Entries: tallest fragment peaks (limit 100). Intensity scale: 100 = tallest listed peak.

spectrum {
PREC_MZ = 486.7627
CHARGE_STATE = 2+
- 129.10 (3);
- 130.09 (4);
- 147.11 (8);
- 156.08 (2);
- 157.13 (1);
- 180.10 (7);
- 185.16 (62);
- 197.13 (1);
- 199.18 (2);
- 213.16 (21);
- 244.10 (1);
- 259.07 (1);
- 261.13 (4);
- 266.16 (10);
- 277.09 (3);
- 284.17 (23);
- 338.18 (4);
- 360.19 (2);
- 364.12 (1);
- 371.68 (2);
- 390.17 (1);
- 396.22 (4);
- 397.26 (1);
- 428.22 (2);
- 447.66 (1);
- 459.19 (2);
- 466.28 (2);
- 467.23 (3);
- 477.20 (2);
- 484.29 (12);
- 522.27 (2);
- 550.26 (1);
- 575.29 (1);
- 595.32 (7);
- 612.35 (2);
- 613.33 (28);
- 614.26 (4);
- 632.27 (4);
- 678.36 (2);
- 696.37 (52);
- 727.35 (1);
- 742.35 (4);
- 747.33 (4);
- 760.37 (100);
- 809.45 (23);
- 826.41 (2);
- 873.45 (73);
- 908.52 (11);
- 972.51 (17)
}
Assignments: y_6 760.37, y_7 873.45, a_2 185.16, y_6-CH4SO 696.37, y_5 613.33, y_7-CH4SO 809.45, y_2 284.17, b_2 213.16, precursor 972.51, y_4 484.29, y_2-H2O 266.16, y_1 147.11, y_5-H2O 595.32, y_1-NH3 130.09, y_6-H2O 742.35, int SIH 338.18, int LM(ox) 261.13, y_1-H2O 129.10, int M(ox)E 277.09, int ESIH 467.23, b_7 826.41, int LM(ox)ES 477.20, y_7-H2O^2 428.22, b_3 360.19, y_4-H2O 466.28, y_6-H2O^2 371.68, int LM(ox)E 390.17, int M(ox)E-H2O 259.07, int M(ox)ES 364.12, y_3 397.26
Candidate sequences:
1. VLM(ox)ESIHK (confidence 0.99)
Molecular formula: C42H73N11O13S
Backbone bonds with an ion: 7 of 7
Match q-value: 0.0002
Order not shown by the fragments: none

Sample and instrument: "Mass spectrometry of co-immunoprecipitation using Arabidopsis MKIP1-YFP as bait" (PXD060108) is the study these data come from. Sample organism: Arabidopsis thaliana. Soluble leaf proteins immunoprecipitated with anti-YFP µMACS beads; TCA precipitation, microwave trypsin digestion, optional Phoenix cleanup; nanoAcquity C18 90-min gradient, Q Exactive DDA top12 HCD; MaxQuant. Experimental condition: strain: Col-0; extract: anti-YFP co-immunoprecipitate. Protein digestion was performed with trypsin. Which instrument? Q Exactive. Fragment peaks have been charge-reduced to 1+ wherever their charge could be determined.